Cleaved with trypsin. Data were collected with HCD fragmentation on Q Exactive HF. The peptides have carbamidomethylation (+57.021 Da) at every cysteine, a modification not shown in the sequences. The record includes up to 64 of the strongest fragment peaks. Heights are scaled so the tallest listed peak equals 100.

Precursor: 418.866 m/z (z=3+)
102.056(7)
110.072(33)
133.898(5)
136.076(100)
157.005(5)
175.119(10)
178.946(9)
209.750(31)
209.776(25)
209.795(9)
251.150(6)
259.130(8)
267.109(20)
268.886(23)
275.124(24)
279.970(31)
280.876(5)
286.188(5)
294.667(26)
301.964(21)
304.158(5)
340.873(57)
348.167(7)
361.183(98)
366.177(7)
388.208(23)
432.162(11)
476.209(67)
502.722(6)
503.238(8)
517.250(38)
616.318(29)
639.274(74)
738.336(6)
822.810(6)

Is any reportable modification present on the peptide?
Negative.

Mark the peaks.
[(175.119, "y1 +R"), (304.158, "y2 +E"), (361.183, "y3 +G"), (476.209, "y4 +D"), (639.274, "y5 +Y"), (738.336, "y6 +V"), (502.722, "y8++ +HE"), (251.150, "b2 +IH"), (388.208, "b3 +H"), (517.250, "b4 +E"), (259.130, "b4++"), (616.318, "b5 +V"), (267.109, "int. HE"), (275.124, "int. HH"), (348.167, "int. HEV-H2O"), (366.177, "int. HEV"), (503.238, "int. HHEV"), (102.056, "imm. E"), (110.072, "imm. H"), (136.076, "imm. Y")]

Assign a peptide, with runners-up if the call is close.
IHHEVYDGER (99%)

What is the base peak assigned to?
m/z 136.076 represents imm. Y, namely the immonium ion of tyrosine.

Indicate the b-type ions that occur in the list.
b2, b3, b4 and b5.

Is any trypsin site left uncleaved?
None.